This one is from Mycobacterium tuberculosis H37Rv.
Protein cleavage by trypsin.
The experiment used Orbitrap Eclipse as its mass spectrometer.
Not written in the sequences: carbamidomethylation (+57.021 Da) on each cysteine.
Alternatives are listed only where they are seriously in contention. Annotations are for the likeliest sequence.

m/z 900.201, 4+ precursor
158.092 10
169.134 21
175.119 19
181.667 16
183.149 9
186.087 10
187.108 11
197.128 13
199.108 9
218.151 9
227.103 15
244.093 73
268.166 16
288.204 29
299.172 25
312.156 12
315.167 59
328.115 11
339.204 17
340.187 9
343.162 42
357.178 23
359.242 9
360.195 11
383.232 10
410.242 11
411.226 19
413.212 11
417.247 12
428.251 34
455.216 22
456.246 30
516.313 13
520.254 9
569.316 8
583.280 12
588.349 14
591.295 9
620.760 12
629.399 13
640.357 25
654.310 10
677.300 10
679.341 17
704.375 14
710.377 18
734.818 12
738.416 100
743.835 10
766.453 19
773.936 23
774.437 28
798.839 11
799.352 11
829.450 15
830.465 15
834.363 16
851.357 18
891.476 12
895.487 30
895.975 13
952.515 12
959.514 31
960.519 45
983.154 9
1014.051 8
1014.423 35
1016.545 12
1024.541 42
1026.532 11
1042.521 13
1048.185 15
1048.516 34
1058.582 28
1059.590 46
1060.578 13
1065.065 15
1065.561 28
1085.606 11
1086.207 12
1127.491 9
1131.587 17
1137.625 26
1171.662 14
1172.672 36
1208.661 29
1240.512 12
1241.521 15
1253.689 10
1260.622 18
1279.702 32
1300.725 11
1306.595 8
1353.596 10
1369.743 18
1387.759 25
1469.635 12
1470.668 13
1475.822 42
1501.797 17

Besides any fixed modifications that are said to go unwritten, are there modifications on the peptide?
Modifications to report: none.

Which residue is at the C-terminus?
Arginine, written R.

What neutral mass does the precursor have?
3596.775 Da, where the mass equals 4 times (m/z − 1.00728).

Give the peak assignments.
175.119  y_1 +R
288.204  y_2 +L
417.247  y_3 +E
516.313  y_4 +V
629.399  y_5 +L
766.453  y_6 +H
299.172  y_7+++ +E
1024.541  y_8 +E
1137.625  y_9 +I
569.316  y_9++
1208.661  y_10 +A
1279.702  y_11 +A
640.357  y_11++
1475.822  y_13 +PV
738.416  y_13++
773.936  y_14++ +A
1016.545  y_18++
1065.065  y_19++ +P
710.377  y_19+++
1048.185  y_28+++
244.093  b_3 +AGD
343.162  b_4 +V
456.246  b_5 +L
1306.595  b_13
158.092  y_1-NH3
829.450  y_15-NH3++
315.167  a_4
428.251  a_5
268.166  internal-APV
339.204  internal-APVA
340.187  internal-PEL
357.178  internal-LDQ
455.216  internal-PELD
520.254  internal-PVGEH
654.310  internal-PELDQA
774.437  y_14++ isotope
1048.516  y_28+++ isotope
1065.561  y_19++ isotope

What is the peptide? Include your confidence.
AGDVLPVGEHTDDYPELDQAPVAAIEEHLVELR
Match probability: 99%
Apparently also in the isolation window: NALNSQLVEELTQAIR, 2+, precursor 899.99. Ions: b_2 186.087, y_3 359.242, b_4 413.212, y_5 588.349, y_8 959.514, y_9 1058.582, y_10 1171.662